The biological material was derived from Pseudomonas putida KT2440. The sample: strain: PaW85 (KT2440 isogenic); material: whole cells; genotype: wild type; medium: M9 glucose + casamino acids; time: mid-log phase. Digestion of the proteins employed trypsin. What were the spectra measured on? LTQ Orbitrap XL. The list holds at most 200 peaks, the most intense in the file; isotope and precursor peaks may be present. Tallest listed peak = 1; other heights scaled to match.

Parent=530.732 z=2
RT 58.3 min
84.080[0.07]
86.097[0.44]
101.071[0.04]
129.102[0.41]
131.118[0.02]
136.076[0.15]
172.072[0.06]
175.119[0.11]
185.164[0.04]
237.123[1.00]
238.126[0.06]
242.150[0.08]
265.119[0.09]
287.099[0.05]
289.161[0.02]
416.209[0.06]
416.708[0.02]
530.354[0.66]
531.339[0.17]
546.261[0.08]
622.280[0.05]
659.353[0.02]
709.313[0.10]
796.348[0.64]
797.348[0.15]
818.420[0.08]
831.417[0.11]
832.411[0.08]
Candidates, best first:
1. TYSSGMQMR | 99%
Elemental formula: C42H69N13O15S2 | Monoisotopic mass: 1059.4478 Da | Cleavages seen: 4 of 8 | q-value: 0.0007 | Source protein: Lipopolysaccharide ABC export system, ATP-binding protein (PP_1779, Q88LZ7) | Residues: 144-152 | Measured neutral mass: 1059.449 Da | Stretches of unproven order: T1-Y2, G5-M8
Peak labels: immonium Q = 101.07, immonium Y = 136.08, y1 = 175.12, a2 = 237.12, a2 13C = 238.13, b2 = 265.12, y3-H2O = 416.21, y5 = 622.28, y6 = 709.31, y7 = 796.35, y7 13C = 797.35